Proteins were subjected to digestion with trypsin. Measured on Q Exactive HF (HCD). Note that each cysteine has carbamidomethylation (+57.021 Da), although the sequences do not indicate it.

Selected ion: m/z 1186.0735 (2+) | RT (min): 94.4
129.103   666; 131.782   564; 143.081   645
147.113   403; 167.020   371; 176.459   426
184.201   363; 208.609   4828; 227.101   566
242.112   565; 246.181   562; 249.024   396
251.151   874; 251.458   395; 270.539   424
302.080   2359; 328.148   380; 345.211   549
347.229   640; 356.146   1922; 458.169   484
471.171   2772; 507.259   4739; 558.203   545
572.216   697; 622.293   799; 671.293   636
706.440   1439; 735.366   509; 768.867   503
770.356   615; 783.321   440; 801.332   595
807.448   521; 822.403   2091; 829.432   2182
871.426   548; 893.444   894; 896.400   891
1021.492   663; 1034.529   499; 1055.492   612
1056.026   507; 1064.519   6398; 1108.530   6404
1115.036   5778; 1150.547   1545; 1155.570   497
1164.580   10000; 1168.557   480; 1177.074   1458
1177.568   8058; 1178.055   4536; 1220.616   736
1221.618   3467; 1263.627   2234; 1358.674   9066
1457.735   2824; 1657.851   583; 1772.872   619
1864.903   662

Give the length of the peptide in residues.
21 residues.

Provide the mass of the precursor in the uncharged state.
(m/z − 1.00728) × 2 = 2370.132 Da.

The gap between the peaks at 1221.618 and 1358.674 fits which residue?
The spacing of 137.056 matches histidine (H), whose residue mass is 137.059.

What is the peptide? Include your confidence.
[+43.0058]-VTPEEDSLVHISQASLDCTVK
Reliability: 0.85

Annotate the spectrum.
129.10 (y(1)-H2O), 143.08 (b(1)), 147.11 (y(1)), 227.10 (int. PE), 246.18 (y(2)), 251.15 (int. HI), 328.15 (int. TPE), 347.23 (y(3)), 356.15 (int. PEE), 471.17 (int. PEED), 507.26 (y(4)), 558.20 (int. PEEDS), 622.29 (y(5)), 671.29 (int. PEEDSL), 735.37 (y(6)), 783.32 (b(7)-H2O), 801.33 (b(7)), 822.40 (y(7)), 829.43 (y(15) 2+), 893.44 (y(8)), 896.40 (b(8)-H2O), 1021.49 (y(9)), 1055.49 (y(19)-H2O 2+), 1064.52 (y(19) 2+), 1108.53 (y(10)), 1115.04 (y(20) 2+), 1150.55 (b(10)), 1177.07 (precursor-H2O 2+), 1177.57 (precursor-NH3 2+), 1221.62 (y(11)), 1263.63 (b(11)), 1358.67 (y(12)), 1457.74 (y(13)), 1657.85 (y(15)), 1772.87 (y(16)), 1864.90 (b(17))

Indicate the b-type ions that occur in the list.
b1, b7, b10, b11 and b17.